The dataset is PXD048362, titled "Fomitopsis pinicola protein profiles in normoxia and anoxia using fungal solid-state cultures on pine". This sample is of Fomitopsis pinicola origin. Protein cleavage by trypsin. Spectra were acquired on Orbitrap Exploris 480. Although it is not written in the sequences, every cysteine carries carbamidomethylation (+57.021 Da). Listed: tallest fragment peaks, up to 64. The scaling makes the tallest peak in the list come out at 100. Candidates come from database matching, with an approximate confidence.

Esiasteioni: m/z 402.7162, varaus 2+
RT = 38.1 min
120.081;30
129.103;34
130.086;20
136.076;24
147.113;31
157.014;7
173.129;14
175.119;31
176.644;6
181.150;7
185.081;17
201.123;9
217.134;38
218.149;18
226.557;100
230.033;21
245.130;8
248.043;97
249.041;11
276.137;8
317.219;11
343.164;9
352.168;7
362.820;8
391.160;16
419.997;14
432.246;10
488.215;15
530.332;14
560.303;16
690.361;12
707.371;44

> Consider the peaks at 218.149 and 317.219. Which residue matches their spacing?
The gap equals 99.070 and corresponds to valine (V), which has a residue mass of 99.068.

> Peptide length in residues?
Length: 7 residues.

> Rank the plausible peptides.
- PFQDVAK (confidence 99%)

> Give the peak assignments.
147.113: y1 +K, 218.149: y2 +A, 317.219: y3 +V, 432.246: y4 +D, 560.303: y5 +Q, 707.371: y6 +F, 245.130: b2 +PF, 488.215: b4 +QD, 129.103: y1-H2O, 130.086: y1-NH3, 201.123: y2-NH3, 217.134: a2, 343.164: int(QDV), 391.160: int(FQD), 120.081: immonium F